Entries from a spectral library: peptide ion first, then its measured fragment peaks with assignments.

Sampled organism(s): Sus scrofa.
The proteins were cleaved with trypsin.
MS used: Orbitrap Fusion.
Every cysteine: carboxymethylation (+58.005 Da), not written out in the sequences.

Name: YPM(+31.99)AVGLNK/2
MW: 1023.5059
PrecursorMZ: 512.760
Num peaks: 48
110.072 1
129.103 10 y1-H2O
130.087 3 y1-NH3
136.076 22 immonium Y
147.045 2
147.113 5 y1
173.459 2
173.468 8
175.120 1
226.120 5
233.098 2 PM(+31.99)-CO internal
233.130 7 a2
235.077 1 M(+31.99)A internal
244.131 2 y2-NH3
261.092 7 PM(+31.99) internal
261.125 4 b2
261.157 6 y2
332.130 5 PM(+31.99)A internal
374.241 1 y3
396.811 1
403.202 1
413.717 1
422.720 3 y8-NH3++
424.157 4 b3
430.532 2
431.233 100 y8++
432.267 1
449.867 1
454.857 1
467.201 1 a4
488.219 3 PM(+31.99)AVG internal
495.195 3 b4
504.254 2 p-NH3++
530.335 6 y5
566.268 2 a5
573.310 1
588.356 2
594.264 2 b5
601.372 11 y6
641.295 1
645.296 2
651.288 2 b6
715.352 1
716.338 2
736.374 1
764.401 21 y7
861.456 17 y8
878.403 1
Conf.: strong, 90%